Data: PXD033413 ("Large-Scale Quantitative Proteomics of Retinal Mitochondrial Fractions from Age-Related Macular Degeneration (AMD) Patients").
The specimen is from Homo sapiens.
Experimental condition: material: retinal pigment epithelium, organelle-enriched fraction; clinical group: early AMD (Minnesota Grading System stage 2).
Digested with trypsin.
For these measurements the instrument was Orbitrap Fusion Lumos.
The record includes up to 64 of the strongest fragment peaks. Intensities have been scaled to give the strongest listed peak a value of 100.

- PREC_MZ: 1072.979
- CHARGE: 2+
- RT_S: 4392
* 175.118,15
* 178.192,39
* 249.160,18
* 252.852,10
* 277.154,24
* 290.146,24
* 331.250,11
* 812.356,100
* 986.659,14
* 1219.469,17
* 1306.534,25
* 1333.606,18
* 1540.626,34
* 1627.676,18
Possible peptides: {"LYLQSPHSYEDPYFDDR": 0.99}
Calculated monoisotopic mass: 2143.9487 Da | Intensity explained: 80% | Cleavages seen: 8 of 16 | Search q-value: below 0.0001 | From protein: Plakophilin-4 (PKP4, Q99569) | Order taken from the database: L1-Y2, L3-Q4, P6-H7, Y9-D11, P12-D15
Ion assignments: 812.356 [y6], 1540.626 [y12], 1306.534 [y10], 277.154 [b2], 290.146 [y2], 1333.606 [b11], 1627.676 [y13], 249.160 [a2], 1219.469 [y9], 175.118 [y1]